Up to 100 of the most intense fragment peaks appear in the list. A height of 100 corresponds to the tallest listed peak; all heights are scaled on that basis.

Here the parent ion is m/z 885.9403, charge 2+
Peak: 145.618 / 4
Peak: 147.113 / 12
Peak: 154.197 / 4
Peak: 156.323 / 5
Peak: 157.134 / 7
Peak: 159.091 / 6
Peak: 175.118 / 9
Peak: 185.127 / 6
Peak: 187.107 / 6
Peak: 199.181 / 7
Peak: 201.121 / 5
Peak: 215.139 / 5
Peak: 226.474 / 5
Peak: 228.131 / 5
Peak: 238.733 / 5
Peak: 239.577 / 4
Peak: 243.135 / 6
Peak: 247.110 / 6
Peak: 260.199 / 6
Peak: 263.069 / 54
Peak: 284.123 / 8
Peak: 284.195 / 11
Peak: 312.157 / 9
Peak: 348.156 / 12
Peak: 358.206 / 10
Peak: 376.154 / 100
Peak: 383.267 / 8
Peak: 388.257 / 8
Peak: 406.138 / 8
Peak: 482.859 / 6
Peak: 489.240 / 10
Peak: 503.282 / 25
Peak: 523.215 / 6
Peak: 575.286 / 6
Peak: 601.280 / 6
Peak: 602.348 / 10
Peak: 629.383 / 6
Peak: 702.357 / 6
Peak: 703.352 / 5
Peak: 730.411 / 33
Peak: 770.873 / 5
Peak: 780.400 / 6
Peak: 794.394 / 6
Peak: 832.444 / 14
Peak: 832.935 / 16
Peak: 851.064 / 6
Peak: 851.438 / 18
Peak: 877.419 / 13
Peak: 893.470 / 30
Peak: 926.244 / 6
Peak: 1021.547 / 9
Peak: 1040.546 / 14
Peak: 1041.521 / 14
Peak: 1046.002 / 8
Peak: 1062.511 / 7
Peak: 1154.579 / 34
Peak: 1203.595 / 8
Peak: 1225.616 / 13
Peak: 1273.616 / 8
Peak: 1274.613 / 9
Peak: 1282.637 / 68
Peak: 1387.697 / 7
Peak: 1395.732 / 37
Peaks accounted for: 147.113 y1; 260.199 y2; 263.069 b2; 284.195 int. ILG; 312.157 b3-CH4SO; 348.156 a3; 376.154 b3; 388.257 y3; 489.240 b4; 503.282 y4; 602.348 y5; 730.411 y7; 877.419 prec-NH3++; 893.470 y8; 1040.546 y9; 1154.579 y10; 1225.616 y11; 1282.637 y12; 1395.732 y13
Best hit: M(ox)DILGANFYGAVDQIK (confidence 99%)
PTMs: oxidation on M1; Elemental formula: C79H123N19O25S; Calculated mass: 1769.8658 Da; Precursor mass error: +0.1 ppm; Explained intensity: 61%; Cleavages seen: 13 of 15; Neutral mass: 1769.866 Da; Order not fixed by the main ion series: M1-D2, G10-A11

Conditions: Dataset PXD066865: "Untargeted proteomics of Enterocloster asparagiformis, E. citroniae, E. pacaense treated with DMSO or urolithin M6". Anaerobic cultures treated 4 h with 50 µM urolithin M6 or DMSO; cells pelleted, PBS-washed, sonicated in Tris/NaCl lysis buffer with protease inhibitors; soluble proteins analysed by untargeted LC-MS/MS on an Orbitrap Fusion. Experimental condition: material: cell lysate; treatment: vehicle (DMSO); time: 4 h. Cleavage enzyme: trypsin. For these measurements the instrument was Orbitrap Fusion.